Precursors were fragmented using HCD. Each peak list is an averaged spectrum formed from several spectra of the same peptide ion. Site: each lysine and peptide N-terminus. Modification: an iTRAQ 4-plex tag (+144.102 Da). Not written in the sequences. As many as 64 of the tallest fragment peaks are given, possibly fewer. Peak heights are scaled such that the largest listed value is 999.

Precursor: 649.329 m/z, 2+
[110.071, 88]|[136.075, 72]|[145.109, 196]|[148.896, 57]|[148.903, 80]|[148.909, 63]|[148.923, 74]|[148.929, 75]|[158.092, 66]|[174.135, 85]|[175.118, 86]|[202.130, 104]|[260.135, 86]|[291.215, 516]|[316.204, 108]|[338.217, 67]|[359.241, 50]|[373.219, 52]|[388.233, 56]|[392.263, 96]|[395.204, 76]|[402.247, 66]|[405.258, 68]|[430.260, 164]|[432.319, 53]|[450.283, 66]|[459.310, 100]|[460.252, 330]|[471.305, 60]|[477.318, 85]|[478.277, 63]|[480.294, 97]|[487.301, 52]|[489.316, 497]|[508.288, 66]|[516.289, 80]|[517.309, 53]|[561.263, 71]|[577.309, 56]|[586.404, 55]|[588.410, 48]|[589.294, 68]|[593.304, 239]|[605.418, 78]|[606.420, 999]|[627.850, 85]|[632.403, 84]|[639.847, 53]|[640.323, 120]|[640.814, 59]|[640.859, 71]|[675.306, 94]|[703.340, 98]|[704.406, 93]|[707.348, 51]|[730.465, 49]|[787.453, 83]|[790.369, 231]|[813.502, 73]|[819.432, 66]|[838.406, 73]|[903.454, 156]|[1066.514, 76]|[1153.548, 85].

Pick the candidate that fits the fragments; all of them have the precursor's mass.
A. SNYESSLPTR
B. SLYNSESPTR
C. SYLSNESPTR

Pick C, SYLSNESPTR. Matched b and y ions: 4 for A, 8 for B and 11 for C.

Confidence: very strong, 99%
Peak labels:
175.118 → y1
373.219 → y3
460.252 → y4
589.294 → y5
703.340 → y6
790.369 → y7
903.454 → y8
1066.514 → y9
395.204 → b2
508.288 → b3
838.406 → b6
158.092 → y1-NH3
577.309 → b4-H2O
480.294 → a3
640.323 → prec-H2O(2+)
640.814 → prec-NH3(2+)
136.075 → imm. Y
145.109 → intact tag